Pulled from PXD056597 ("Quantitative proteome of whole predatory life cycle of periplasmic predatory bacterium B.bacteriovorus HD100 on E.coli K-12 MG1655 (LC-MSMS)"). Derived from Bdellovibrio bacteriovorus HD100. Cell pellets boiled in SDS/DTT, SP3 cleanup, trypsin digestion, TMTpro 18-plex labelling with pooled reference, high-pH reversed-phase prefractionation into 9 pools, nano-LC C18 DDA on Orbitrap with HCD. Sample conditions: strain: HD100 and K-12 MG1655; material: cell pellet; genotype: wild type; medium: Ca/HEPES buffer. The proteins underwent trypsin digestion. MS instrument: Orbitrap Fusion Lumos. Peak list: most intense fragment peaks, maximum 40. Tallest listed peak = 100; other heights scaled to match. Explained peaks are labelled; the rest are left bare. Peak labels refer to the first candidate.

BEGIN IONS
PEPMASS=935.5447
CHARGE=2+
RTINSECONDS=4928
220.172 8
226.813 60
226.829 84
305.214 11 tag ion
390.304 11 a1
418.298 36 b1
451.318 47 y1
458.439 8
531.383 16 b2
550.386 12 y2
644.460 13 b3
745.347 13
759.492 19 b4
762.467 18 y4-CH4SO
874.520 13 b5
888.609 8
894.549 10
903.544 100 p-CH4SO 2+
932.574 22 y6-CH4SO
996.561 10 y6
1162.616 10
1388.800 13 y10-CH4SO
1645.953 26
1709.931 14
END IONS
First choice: [+304.2071]-ILLDDGLM[+15.9949]EVK[+304.2071]
Assignment confidence: 0.99
Modified residues: a TMTpro tag on the N-terminus, oxidation on M8 and a TMTpro tag on K11
Elemental formula: C71[13C]14H146N14[15N]4O25S
Precursor error: -1.6 ppm
Intensity explained: 59%
Source protein: Pyruvate kinase (pykA, Q6MLB5)
Position in protein: 124-134
Protein's organism: Bdellovibrio bacteriovorus
Observed mass: 1869.075 Da
Order not shown by the fragments: G6-E9